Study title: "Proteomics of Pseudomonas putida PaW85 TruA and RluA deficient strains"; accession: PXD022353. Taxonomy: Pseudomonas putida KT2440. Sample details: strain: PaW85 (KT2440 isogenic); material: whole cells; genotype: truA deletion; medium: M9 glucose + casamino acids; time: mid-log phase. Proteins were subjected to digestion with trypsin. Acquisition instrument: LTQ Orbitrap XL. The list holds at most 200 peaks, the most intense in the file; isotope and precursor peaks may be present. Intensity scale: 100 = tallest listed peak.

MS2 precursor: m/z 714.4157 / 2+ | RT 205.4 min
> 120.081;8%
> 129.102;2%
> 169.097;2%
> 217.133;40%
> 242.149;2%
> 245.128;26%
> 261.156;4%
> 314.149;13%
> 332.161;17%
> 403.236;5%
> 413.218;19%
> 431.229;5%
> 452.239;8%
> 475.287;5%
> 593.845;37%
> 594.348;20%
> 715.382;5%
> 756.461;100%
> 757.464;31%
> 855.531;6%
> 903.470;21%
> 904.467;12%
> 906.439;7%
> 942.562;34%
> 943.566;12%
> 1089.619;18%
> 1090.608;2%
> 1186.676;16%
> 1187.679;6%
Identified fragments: 261.156 is y(2), 475.287 is y(4), 756.461 is y(7), 855.531 is y(8), 942.562 is y(9), 1089.619 is y(10), 1186.676 is y(11), 593.845 is y(11)^2+, 242.149 is b(3), 129.102 is y(1)-18, 169.097 is PA internal, 217.133 is PF-28 internal, 245.128 is PF internal, 314.149 is PFS-18 internal, 332.161 is PFS internal, 431.229 is PFSV internal, 120.081 is imm F, 594.348 is y(11)^2+ isotope, 757.464 is y(7) isotope, 943.566 is y(9) isotope, 1187.679 is y(11) isotope
Sequence: AGLPFSVPALTLNK [very high, 99%]
PTMs: none | Share of listed intensity explained: 84% | Cleavages seen: 7 of 13 | Organism: Pseudomonas putida